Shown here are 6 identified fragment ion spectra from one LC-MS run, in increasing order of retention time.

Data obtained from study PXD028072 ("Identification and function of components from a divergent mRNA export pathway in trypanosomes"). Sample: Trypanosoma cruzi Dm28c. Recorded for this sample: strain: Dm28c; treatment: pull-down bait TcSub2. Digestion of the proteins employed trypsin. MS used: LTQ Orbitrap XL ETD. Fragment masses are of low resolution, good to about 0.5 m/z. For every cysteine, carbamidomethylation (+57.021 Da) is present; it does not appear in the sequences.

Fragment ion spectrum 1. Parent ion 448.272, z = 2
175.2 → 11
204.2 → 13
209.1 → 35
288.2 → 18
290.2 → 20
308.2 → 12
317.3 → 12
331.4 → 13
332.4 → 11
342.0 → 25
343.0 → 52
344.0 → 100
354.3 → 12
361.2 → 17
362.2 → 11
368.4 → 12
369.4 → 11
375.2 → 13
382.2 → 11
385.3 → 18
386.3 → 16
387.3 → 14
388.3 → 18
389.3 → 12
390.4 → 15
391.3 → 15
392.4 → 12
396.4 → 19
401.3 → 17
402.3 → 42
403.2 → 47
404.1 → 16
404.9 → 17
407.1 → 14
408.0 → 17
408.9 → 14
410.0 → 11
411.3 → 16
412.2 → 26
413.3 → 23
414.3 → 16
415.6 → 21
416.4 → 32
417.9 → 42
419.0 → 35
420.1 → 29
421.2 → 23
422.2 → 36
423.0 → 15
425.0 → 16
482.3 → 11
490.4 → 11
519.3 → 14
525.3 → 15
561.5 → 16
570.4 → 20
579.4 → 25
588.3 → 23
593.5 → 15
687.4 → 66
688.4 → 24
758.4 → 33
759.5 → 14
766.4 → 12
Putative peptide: HAVTVALGK
Confidence: 0.95
Matched intensity: 23%
Cleavages seen: 6 of 8
Measured neutral mass: 894.529 Da
Assignments:
175.2 → 11 [unknown]
204.2 → 13 [y2]
209.1 → 35 [b2]
288.2 → 18 [unknown]
290.2 → 20 [b3-H2O or b6++]
308.2 → 12 [b3]
317.3 → 12 [y3]
331.4 → 13 [unknown]
332.4 → 11 [unknown]
342.0 → 25 [unknown]
343.0 → 52 [unknown]
344.0 → 100 [unknown]
354.3 → 12 [unknown]
361.2 → 17 [unknown]
362.2 → 11 [unknown]
368.4 → 12 [unknown]
369.4 → 11 [unknown]
375.2 → 13 [unknown]
382.2 → 11 [unknown]
385.3 → 18 [unknown]
386.3 → 16 [unknown]
387.3 → 14 [unknown]
388.3 → 18 [y4]
389.3 → 12 [unknown]
390.4 → 15 [unknown]
391.3 → 15 [unknown]
392.4 → 12 [unknown]
396.4 → 19 [unknown]
401.3 → 17 [unknown]
402.3 → 42 [unknown]
403.2 → 47 [unknown]
404.1 → 16 [unknown]
404.9 → 17 [unknown]
407.1 → 14 [unknown]
408.0 → 17 [unknown]
408.9 → 14 [unknown]
410.0 → 11 [unknown]
411.3 → 16 [unknown]
412.2 → 26 [unknown]
413.3 → 23 [unknown]
414.3 → 16 [unknown]
415.6 → 21 [unknown]
416.4 → 32 [unknown]
417.9 → 42 [unknown]
419.0 → 35 [unknown]
420.1 → 29 [unknown]
421.2 → 23 [unknown]
422.2 → 36 [unknown]
423.0 → 15 [unknown]
425.0 → 16 [unknown]
482.3 → 11 [unknown]
490.4 → 11 [unknown]
519.3 → 14 [unknown]
525.3 → 15 [unknown]
561.5 → 16 [unknown]
570.4 → 20 [y6-H2O]
579.4 → 25 [b6]
588.3 → 23 [y6]
593.5 → 15 [unknown]
687.4 → 66 [y7]
688.4 → 24 [y7 M+1]
758.4 → 33 [y8]
759.5 → 14 [y8 M+1]
766.4 → 12 [unknown]

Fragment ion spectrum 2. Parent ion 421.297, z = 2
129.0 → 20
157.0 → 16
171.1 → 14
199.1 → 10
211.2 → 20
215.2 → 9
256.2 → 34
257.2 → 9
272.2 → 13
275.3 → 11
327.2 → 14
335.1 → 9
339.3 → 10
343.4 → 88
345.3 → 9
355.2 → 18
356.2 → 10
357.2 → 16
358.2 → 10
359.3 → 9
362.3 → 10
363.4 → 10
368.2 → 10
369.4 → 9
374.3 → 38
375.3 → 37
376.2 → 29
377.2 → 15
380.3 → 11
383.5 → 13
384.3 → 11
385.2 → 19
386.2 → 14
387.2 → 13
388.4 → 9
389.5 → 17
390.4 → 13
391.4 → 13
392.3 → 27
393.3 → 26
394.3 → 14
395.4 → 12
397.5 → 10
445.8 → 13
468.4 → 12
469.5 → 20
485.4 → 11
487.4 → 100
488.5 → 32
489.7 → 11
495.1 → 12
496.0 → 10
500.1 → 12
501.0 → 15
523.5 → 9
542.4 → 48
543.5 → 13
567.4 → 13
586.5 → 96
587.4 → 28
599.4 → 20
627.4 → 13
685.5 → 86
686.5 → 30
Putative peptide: GVVVIVKK
Confidence: 0.95
Matched intensity: 46%
Cleavages seen: 5 of 7
Measured neutral mass: 840.579 Da
Assignments:
129.0 → 20 [unknown]
157.0 → 16 [b2]
171.1 → 14 [unknown]
199.1 → 10 [unknown]
211.2 → 20 [unknown]
215.2 → 9 [unknown]
256.2 → 34 [b3]
257.2 → 9 [unknown]
272.2 → 13 [unknown]
275.3 → 11 [y2]
327.2 → 14 [unknown]
335.1 → 9 [unknown]
339.3 → 10 [unknown]
343.4 → 88 [y6++]
345.3 → 9 [unknown]
355.2 → 18 [b4]
356.2 → 10 [unknown]
357.2 → 16 [y3-NH3]
358.2 → 10 [unknown]
359.3 → 9 [unknown]
362.3 → 10 [unknown]
363.4 → 10 [unknown]
368.2 → 10 [unknown]
369.4 → 9 [unknown]
374.3 → 38 [y3]
375.3 → 37 [unknown]
376.2 → 29 [unknown]
377.2 → 15 [unknown]
380.3 → 11 [unknown]
383.5 → 13 [unknown]
384.3 → 11 [unknown]
385.2 → 19 [unknown]
386.2 → 14 [unknown]
387.2 → 13 [unknown]
388.4 → 9 [unknown]
389.5 → 17 [unknown]
390.4 → 13 [unknown]
391.4 → 13 [unknown]
392.3 → 27 [unknown]
393.3 → 26 [unknown]
394.3 → 14 [unknown]
395.4 → 12 [unknown]
397.5 → 10 [unknown]
445.8 → 13 [unknown]
468.4 → 12 [b5]
469.5 → 20 [unknown]
485.4 → 11 [unknown]
487.4 → 100 [y4]
488.5 → 32 [y4 M+1]
489.7 → 11 [unknown]
495.1 → 12 [unknown]
496.0 → 10 [unknown]
500.1 → 12 [unknown]
501.0 → 15 [unknown]
523.5 → 9 [unknown]
542.4 → 48 [unknown]
543.5 → 13 [unknown]
567.4 → 13 [b6]
586.5 → 96 [y5]
587.4 → 28 [y5 M+1]
599.4 → 20 [unknown]
627.4 → 13 [unknown]
685.5 → 86 [y6]
686.5 → 30 [y6 M+1]

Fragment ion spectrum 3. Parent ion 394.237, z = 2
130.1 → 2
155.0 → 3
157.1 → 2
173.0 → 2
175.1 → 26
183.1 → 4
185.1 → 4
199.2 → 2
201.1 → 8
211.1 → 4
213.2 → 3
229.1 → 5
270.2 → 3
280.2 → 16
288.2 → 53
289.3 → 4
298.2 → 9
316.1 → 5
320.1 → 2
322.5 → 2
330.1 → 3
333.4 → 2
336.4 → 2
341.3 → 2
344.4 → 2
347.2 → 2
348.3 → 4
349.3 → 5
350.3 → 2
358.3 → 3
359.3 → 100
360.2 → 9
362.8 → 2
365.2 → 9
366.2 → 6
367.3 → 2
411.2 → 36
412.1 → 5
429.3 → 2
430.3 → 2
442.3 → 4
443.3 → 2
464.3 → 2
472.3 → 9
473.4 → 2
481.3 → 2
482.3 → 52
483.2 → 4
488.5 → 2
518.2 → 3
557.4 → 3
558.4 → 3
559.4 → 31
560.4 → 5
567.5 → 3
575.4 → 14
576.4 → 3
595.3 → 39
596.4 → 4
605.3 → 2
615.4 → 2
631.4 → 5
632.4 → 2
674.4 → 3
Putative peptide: EVSLAIR
Confidence: 0.95
Matched intensity: 76%
Cleavages seen: 5 of 6
Measured neutral mass: 786.459 Da
Assignments:
130.1 → 2 [unknown]
155.0 → 3 [unknown]
157.1 → 2 [unknown]
173.0 → 2 [unknown]
175.1 → 26 [y1]
183.1 → 4 [unknown]
185.1 → 4 [unknown]
199.2 → 2 [unknown]
201.1 → 8 [a2]
211.1 → 4 [b2-H2O]
213.2 → 3 [unknown]
229.1 → 5 [b2]
270.2 → 3 [y2-H2O]
280.2 → 16 [y5++]
288.2 → 53 [y2]
289.3 → 4 [unknown]
298.2 → 9 [b3-H2O]
316.1 → 5 [b3]
320.1 → 2 [unknown]
322.5 → 2 [unknown]
330.1 → 3 [unknown]
333.4 → 2 [unknown]
336.4 → 2 [unknown]
341.3 → 2 [unknown]
344.4 → 2 [unknown]
347.2 → 2 [unknown]
348.3 → 4 [unknown]
349.3 → 5 [unknown]
350.3 → 2 [unknown]
358.3 → 3 [unknown]
359.3 → 100 [y3]
360.2 → 9 [y3 M+1]
362.8 → 2 [unknown]
365.2 → 9 [unknown]
366.2 → 6 [unknown]
367.3 → 2 [unknown]
411.2 → 36 [b4-H2O]
412.1 → 5 [b4-H2O M+1]
429.3 → 2 [unknown]
430.3 → 2 [unknown]
442.3 → 4 [unknown]
443.3 → 2 [unknown]
464.3 → 2 [unknown]
472.3 → 9 [y4]
473.4 → 2 [y4 M+1]
481.3 → 2 [unknown]
482.3 → 52 [b5-H2O]
483.2 → 4 [b5-H2O M+1]
488.5 → 2 [unknown]
518.2 → 3 [unknown]
557.4 → 3 [unknown]
558.4 → 3 [unknown]
559.4 → 31 [y5]
560.4 → 5 [y5 M+1]
567.5 → 3 [unknown]
575.4 → 14 [unknown]
576.4 → 3 [unknown]
595.3 → 39 [b6-H2O]
596.4 → 4 [b6-H2O M+1]
605.3 → 2 [unknown]
615.4 → 2 [unknown]
631.4 → 5 [unknown]
632.4 → 2 [unknown]
674.4 → 3 [unknown]

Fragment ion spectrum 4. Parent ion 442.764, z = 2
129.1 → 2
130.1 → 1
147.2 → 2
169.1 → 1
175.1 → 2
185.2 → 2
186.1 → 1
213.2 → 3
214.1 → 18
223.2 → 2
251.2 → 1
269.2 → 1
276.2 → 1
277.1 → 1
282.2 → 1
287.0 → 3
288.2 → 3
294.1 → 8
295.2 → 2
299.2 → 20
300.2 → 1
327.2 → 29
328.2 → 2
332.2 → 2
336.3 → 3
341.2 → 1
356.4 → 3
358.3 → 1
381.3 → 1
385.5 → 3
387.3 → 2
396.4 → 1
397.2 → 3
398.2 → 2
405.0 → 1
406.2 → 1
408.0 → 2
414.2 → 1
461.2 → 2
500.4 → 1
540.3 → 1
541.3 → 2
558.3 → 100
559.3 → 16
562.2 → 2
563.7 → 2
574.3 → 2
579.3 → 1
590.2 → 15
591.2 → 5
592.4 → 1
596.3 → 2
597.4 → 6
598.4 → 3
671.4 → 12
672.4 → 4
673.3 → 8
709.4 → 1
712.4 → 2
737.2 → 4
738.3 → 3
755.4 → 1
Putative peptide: GGVIPSLNK
Confidence: 0.95
Matched intensity: 63%
Cleavages seen: 4 of 8
Measured neutral mass: 883.513 Da
Assignments:
129.1 → 2 [unknown]
130.1 → 1 [unknown]
147.2 → 2 [unknown]
169.1 → 1 [unknown]
175.1 → 2 [unknown]
185.2 → 2 [unknown]
186.1 → 1 [unknown]
213.2 → 3 [unknown]
214.1 → 18 [b3]
223.2 → 2 [unknown]
251.2 → 1 [unknown]
269.2 → 1 [unknown]
276.2 → 1 [unknown]
277.1 → 1 [unknown]
282.2 → 1 [unknown]
287.0 → 3 [unknown]
288.2 → 3 [unknown]
294.1 → 8 [unknown]
295.2 → 2 [unknown]
299.2 → 20 [a4]
300.2 → 1 [unknown]
327.2 → 29 [b4]
328.2 → 2 [unknown]
332.2 → 2 [unknown]
336.3 → 3 [y6++]
341.2 → 1 [unknown]
356.4 → 3 [unknown]
358.3 → 1 [unknown]
381.3 → 1 [unknown]
385.5 → 3 [unknown]
387.3 → 2 [unknown]
396.4 → 1 [unknown]
397.2 → 3 [unknown]
398.2 → 2 [unknown]
405.0 → 1 [unknown]
406.2 → 1 [unknown]
408.0 → 2 [unknown]
414.2 → 1 [unknown]
461.2 → 2 [y4]
500.4 → 1 [unknown]
540.3 → 1 [unknown]
541.3 → 2 [y5-NH3]
558.3 → 100 [y5]
559.3 → 16 [y5 M+1]
562.2 → 2 [unknown]
563.7 → 2 [unknown]
574.3 → 2 [unknown]
579.3 → 1 [unknown]
590.2 → 15 [unknown]
591.2 → 5 [unknown]
592.4 → 1 [unknown]
596.3 → 2 [unknown]
597.4 → 6 [unknown]
598.4 → 3 [unknown]
671.4 → 12 [y6]
672.4 → 4 [y6 M+1]
673.3 → 8 [unknown]
709.4 → 1 [unknown]
712.4 → 2 [unknown]
737.2 → 4 [unknown]
738.3 → 3 [b8]
755.4 → 1 [unknown]

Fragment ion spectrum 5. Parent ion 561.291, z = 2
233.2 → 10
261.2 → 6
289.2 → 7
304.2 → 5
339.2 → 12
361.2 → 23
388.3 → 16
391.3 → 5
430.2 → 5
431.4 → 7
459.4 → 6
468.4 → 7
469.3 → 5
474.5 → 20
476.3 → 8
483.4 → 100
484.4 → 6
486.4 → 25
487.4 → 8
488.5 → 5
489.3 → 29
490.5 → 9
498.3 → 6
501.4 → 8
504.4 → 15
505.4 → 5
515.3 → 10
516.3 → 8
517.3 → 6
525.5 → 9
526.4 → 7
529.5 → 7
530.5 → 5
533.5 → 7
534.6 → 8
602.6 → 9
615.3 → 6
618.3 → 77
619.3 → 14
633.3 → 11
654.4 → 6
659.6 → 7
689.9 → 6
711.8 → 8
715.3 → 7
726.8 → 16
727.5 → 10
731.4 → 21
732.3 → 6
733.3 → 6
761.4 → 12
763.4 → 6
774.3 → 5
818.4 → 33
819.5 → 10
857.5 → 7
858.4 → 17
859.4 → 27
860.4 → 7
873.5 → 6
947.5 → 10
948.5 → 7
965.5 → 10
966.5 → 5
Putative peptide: GVFSLEQWR
Confidence: 0.85
Competing matches: GVFSIEQWR [0.15]
Matched intensity: 56%
Cleavages seen: 7 of 8
Measured neutral mass: 1120.567 Da
Assignments (first sequence):
233.2 → 10 [unknown]
261.2 → 6 [unknown]
289.2 → 7 [unknown]
304.2 → 5 [b3]
339.2 → 12 [unknown]
361.2 → 23 [y2]
388.3 → 16 [unknown]
391.3 → 5 [b4]
430.2 → 5 [unknown]
431.4 → 7 [unknown]
459.4 → 6 [unknown]
468.4 → 7 [unknown]
469.3 → 5 [unknown]
474.5 → 20 [unknown]
476.3 → 8 [a5]
483.4 → 100 [y7++]
484.4 → 6 [unknown]
486.4 → 25 [b5-H2O]
487.4 → 8 [b5-H2O M+1]
488.5 → 5 [unknown]
489.3 → 29 [y3]
490.5 → 9 [y3 M+1]
498.3 → 6 [unknown]
501.4 → 8 [unknown]
504.4 → 15 [b5]
505.4 → 5 [b5 M+1]
515.3 → 10 [unknown]
516.3 → 8 [unknown]
517.3 → 6 [unknown]
525.5 → 9 [unknown]
526.4 → 7 [unknown]
529.5 → 7 [unknown]
530.5 → 5 [unknown]
533.5 → 7 [unknown]
534.6 → 8 [unknown]
602.6 → 9 [unknown]
615.3 → 6 [b6-H2O]
618.3 → 77 [y4]
619.3 → 14 [y4 M+1]
633.3 → 11 [b6]
654.4 → 6 [unknown]
659.6 → 7 [unknown]
689.9 → 6 [unknown]
711.8 → 8 [unknown]
715.3 → 7 [unknown]
726.8 → 16 [unknown]
727.5 → 10 [unknown]
731.4 → 21 [y5]
732.3 → 6 [y5 M+1]
733.3 → 6 [unknown]
761.4 → 12 [b7]
763.4 → 6 [unknown]
774.3 → 5 [unknown]
818.4 → 33 [y6]
819.5 → 10 [y6 M+1]
857.5 → 7 [unknown]
858.4 → 17 [unknown]
859.4 → 27 [unknown]
860.4 → 7 [unknown]
873.5 → 6 [unknown]
947.5 → 10 [b8]
948.5 → 7 [unknown]
965.5 → 10 [y7]
966.5 → 5 [y7 M+1]

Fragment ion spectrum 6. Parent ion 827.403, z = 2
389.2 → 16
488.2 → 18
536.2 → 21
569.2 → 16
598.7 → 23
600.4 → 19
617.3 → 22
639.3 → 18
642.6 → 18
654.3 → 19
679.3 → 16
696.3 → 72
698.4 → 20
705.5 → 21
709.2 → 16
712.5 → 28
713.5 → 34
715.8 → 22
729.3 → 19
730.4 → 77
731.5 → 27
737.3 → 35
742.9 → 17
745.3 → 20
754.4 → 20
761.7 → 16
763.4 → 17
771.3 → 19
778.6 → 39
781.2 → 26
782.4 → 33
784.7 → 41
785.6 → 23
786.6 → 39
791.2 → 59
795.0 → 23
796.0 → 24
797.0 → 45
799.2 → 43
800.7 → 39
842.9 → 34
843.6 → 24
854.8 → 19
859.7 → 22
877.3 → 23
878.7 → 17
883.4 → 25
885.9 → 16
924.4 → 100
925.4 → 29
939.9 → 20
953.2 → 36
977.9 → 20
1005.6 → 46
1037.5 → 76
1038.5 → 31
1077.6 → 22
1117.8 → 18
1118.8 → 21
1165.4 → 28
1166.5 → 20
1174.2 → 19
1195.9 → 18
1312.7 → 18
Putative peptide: DLLFQLLDCCQTK
Confidence: 0.99
Matched intensity: 34%
Cleavages seen: 8 of 12
Measured neutral mass: 1652.791 Da
Assignments:
389.2 → 16 [unknown]
488.2 → 18 [unknown]
536.2 → 21 [y4]
569.2 → 16 [unknown]
598.7 → 23 [unknown]
600.4 → 19 [b5-NH3]
617.3 → 22 [b5]
639.3 → 18 [unknown]
642.6 → 18 [unknown]
654.3 → 19 [unknown]
679.3 → 16 [unknown]
696.3 → 72 [y5]
698.4 → 20 [unknown]
705.5 → 21 [unknown]
709.2 → 16 [unknown]
712.5 → 28 [b6-H2O]
713.5 → 34 [y11++]
715.8 → 22 [unknown]
729.3 → 19 [unknown]
730.4 → 77 [b6]
731.5 → 27 [b6 M+1]
737.3 → 35 [unknown]
742.9 → 17 [unknown]
745.3 → 20 [unknown]
754.4 → 20 [unknown]
761.7 → 16 [unknown]
763.4 → 17 [unknown]
771.3 → 19 [unknown]
778.6 → 39 [unknown]
781.2 → 26 [unknown]
782.4 → 33 [unknown]
784.7 → 41 [unknown]
785.6 → 23 [unknown]
786.6 → 39 [unknown]
791.2 → 59 [unknown]
795.0 → 23 [unknown]
796.0 → 24 [unknown]
797.0 → 45 [unknown]
799.2 → 43 [unknown]
800.7 → 39 [unknown]
842.9 → 34 [unknown]
843.6 → 24 [b7]
854.8 → 19 [unknown]
859.7 → 22 [unknown]
877.3 → 23 [unknown]
878.7 → 17 [unknown]
883.4 → 25 [unknown]
885.9 → 16 [unknown]
924.4 → 100 [y7]
925.4 → 29 [y7 M+1]
939.9 → 20 [unknown]
953.2 → 36 [unknown]
977.9 → 20 [unknown]
1005.6 → 46 [unknown]
1037.5 → 76 [y8]
1038.5 → 31 [y8 M+1]
1077.6 → 22 [unknown]
1117.8 → 18 [unknown]
1118.8 → 21 [unknown]
1165.4 → 28 [y9]
1166.5 → 20 [y9 M+1]
1174.2 → 19 [unknown]
1195.9 → 18 [unknown]
1312.7 → 18 [y10]